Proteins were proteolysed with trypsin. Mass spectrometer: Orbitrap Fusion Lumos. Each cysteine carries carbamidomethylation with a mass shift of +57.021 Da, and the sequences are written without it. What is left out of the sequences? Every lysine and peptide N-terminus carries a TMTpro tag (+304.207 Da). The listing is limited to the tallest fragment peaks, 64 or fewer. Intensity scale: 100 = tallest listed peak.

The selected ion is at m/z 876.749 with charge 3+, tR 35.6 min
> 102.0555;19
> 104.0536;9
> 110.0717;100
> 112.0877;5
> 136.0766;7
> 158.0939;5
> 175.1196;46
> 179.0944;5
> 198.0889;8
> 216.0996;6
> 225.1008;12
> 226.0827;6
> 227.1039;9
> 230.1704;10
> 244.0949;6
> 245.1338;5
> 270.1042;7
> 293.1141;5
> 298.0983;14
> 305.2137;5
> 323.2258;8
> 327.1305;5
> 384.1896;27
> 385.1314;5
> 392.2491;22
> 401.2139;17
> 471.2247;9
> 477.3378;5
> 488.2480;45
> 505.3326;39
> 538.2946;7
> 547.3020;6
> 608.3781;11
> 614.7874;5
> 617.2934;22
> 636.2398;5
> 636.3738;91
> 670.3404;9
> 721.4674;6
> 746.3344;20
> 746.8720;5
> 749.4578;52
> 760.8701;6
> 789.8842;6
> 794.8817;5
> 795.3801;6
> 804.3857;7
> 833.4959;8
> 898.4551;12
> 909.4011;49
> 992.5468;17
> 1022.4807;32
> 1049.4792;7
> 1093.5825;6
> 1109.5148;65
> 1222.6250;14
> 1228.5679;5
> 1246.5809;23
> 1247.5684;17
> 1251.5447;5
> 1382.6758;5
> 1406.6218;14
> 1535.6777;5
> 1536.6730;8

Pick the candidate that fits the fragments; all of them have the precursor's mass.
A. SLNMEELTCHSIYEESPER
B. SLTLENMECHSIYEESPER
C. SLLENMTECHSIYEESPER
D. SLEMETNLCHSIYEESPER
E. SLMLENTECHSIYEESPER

Answer: E
Matched b and y ion counts: 14 for A, 15 for B, 16 for C, 14 for D and 18 for E.

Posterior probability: 99%
Marked peaks: imm. H = 110.0717, b3 = 636.3738, y9 = 1109.5148, b4 = 749.4578, y7 = 909.4011, y1 = 175.1196, y4 = 488.2480, b2 = 505.3326, y8 = 1022.4807, y3-NH3 = 384.1896, y10 = 1246.5809, y5 = 617.2934, b1 = 392.2491, y6 = 746.3344, imm. E = 102.0555, y3 = 401.2139, b6 = 992.5468, int. CH = 298.0983, b8 = 1222.6250, y11 = 1406.6218, int. HS = 225.1008, a3 = 608.3781, int. PE = 227.1039, imm. M = 104.0536, y4-NH3 = 471.2247, int. NT-H2O = 198.0889, imm. Y = 136.0766, int. CH-CO = 270.1042, b11-NH3(2+) = 795.3801, b7 = 1093.5825, int. EN-H2O = 226.0827, int. EN = 244.0949, int. NT = 216.0996, a4 = 721.4674, a2 = 477.3378, imm. R-NH3 = 112.0877, y10-H2O = 1228.5679, b9 = 1382.6758, b11-H2O(2+) = 794.8817, int. YE = 293.1141, int. LM = 245.1338, y1-NH3 = 158.0939, y10-H2O(2+) = 614.7874, cleaved tag = 305.2137, int. CHS = 385.1314